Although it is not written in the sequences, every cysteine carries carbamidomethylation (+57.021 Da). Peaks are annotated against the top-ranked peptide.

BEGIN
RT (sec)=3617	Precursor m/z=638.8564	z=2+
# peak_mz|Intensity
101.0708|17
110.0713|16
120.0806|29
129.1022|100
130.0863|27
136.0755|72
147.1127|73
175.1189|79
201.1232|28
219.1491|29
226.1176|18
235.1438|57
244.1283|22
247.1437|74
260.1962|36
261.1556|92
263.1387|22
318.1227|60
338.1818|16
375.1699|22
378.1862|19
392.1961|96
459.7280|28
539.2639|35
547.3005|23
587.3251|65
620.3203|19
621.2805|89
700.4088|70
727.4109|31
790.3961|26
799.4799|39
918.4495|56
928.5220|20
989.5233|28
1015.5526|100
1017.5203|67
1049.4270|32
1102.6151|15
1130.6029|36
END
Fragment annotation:
147.1127  y1 +K
260.1962  y2 +I
790.3961  b6
918.4495  b7 +Q
459.7280  b7++
1017.5203  b8 +V
1130.6029  b9 +I
129.1022  y1-H2O
130.0863  y1-NH3
989.5233  a8
101.0708  immonium Q
136.0755  immonium Y
Peptide call: YRMPIEQVIK (good, 90%)
Calculated mass: 1275.7009 Da
Intensity explained: 32%
Bonds covered: 4 of 9
Observed mass: 1275.698 Da
Order not shown by the fragments: Y1-E6
Likely also present: VYSEVIGNIQR, charge 2, m/z 639.35; its peaks: y1 175.1189, b2 263.1387, y5 587.3251, y6 700.4088, y7 799.4799, y8 928.5220, y9 1015.5526

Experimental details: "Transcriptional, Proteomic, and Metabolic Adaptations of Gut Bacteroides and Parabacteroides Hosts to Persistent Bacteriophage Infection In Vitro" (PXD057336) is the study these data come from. The enzyme used for digestion was trypsin. Instrument: Orbitrap Exploris 480; fragmentation: HCD.